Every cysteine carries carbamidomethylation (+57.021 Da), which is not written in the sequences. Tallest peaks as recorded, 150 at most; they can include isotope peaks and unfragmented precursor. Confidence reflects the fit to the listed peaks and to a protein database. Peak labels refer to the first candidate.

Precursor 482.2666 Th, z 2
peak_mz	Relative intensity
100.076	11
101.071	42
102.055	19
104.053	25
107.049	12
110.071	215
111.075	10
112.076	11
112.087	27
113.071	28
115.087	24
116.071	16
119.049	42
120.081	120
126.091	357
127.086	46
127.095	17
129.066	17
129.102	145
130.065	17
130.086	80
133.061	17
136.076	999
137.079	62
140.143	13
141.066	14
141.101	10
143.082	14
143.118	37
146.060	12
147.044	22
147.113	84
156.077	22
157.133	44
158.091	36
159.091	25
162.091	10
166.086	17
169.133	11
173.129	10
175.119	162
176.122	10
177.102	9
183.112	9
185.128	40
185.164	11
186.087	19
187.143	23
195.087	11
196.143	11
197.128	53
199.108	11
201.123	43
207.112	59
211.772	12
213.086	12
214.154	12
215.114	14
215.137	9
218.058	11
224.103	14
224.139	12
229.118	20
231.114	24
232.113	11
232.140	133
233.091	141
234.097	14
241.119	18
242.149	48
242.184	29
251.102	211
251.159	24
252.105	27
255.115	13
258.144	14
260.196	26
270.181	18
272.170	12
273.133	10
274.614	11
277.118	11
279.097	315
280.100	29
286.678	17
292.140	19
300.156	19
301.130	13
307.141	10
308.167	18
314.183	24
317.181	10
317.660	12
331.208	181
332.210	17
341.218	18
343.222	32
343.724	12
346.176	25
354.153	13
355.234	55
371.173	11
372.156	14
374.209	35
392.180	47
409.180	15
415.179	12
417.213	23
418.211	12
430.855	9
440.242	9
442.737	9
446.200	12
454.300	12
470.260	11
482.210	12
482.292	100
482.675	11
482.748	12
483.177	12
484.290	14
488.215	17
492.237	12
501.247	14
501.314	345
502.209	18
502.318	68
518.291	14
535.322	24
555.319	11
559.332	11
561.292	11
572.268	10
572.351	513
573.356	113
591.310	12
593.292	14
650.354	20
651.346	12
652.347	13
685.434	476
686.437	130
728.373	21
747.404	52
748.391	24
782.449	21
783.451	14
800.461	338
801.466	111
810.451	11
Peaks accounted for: y1 +R = 175.12; y2 +G = 232.14; y3 +V = 331.21; y4 +K(ac) = 501.31; y4 2+ = 251.16; y5 +A = 572.35; y5 2+ = 286.68; y6 +L = 685.43; y6 2+ = 343.22; y7 +D = 800.46; b2 +YD = 279.10; b3 +L = 392.18; y1-NH3 = 158.09; y2-NH3 = 215.11; y3-NH3 = 314.18; y4-NH3 = 484.29; y5-NH3 = 555.32; y7-H2O = 782.45; a2 = 251.10; internal-LA-CO = 157.13; internal-LA = 185.13; internal-DL-CO = 201.12; internal-AK(ac)-CO = 214.15; internal-DL = 229.12; internal-AK(ac) = 242.15; internal-K(ac)V-CO = 242.18; internal-K(ac)V = 270.18; internal-DLA = 300.16; internal-AK(ac)V = 341.22; internal-LAK(ac) = 355.23; internal-LAK(ac)V = 454.30; internal-DLAK(ac) = 470.26; immonium R-NH3 = 112.09; immonium K(ac)-NH3 = 126.09; immonium Y = 136.08; immonium K(ac) = 143.12; immonium K(ac)-NH3 isotope = 127.10; immonium Y isotope = 137.08; y1 isotope = 176.12; a2 isotope = 252.11; b2 isotope = 280.10; y3 isotope = 332.21; y6 2+ isotope = 343.72; y4 isotope = 502.32; y5 isotope = 573.36; y6 isotope = 686.44; y7-H2O isotope = 783.45; y7 isotope = 801.47
Candidate: YDLAK(ac)VGR
Probability: 0.99
Molecular formula: C43H70N12O13
Mass error: +0.1 ppm
Matched intensity: 68%
Bond coverage: 7 of 7
Source protein: DNA-directed RNA polymerase subunit beta (rpoB, Q9L0L0)
Protein positions: 294-301
Species: Streptomyces coelicolor
Precursor neutral mass: 962.519 Da

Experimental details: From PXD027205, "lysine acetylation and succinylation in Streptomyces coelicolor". The sample is from Streptomyces coelicolor. Mycelium from TSB with 50 mM glucose was lysed in urea buffer with deacetylase inhibitors, TCA-precipitated and trypsin-digested. Acetyl- or succinyl-lysine peptides were enriched with antibody beads and run by nanoLC-MS/MS, data-dependent top 20, on a Q Exactive Orbitrap. Sample conditions: strain: M145; material: mycelium cells; medium: TSB with 50 mM glucose; time: log phase, 2 days. Proteolysis was carried out with trypsin. Spectra from Q Exactive HF-X, fragmentation method HCD.